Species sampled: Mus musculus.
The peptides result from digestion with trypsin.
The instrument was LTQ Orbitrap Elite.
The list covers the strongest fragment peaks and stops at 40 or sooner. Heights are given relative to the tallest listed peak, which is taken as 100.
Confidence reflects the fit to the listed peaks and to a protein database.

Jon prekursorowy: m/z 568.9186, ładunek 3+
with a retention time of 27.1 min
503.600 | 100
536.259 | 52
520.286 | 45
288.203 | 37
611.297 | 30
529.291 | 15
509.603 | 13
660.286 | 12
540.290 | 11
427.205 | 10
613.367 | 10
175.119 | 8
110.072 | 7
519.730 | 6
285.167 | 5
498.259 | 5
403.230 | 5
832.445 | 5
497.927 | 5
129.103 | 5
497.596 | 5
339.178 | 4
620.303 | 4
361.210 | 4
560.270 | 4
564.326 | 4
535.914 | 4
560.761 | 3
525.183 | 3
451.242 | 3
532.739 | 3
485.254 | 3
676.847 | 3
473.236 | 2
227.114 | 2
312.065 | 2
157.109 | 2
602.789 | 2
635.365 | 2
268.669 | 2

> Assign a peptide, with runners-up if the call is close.
1. RQPS[Phospho]IAS[Phospho]QHHDIR (confident, 99%)

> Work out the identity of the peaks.
175.119 is y1 +R | 288.203 is y2 +I | 403.230 is y3 +D | 540.290 is y4 +H | 339.178 is y5^2 +H | 285.167 is b2 +RQ | 157.109 is y1-H2O | 473.236 is y8-H3PO4^2 | 451.242 is b4-H3PO4 | 564.326 is b5-H3PO4 | 635.365 is b6-H3PO4 | 660.286 is b11-H3PO4^2 | 536.259 is parent-H3PO4^3 | 110.072 is immonium H

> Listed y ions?
y1, y2, y3, y4 and y5.

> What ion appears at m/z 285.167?
Identity of m/z 285.167: b2 - the first 2 residues (RQ), charge 1+.

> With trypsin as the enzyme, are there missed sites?
1 missed, following R1.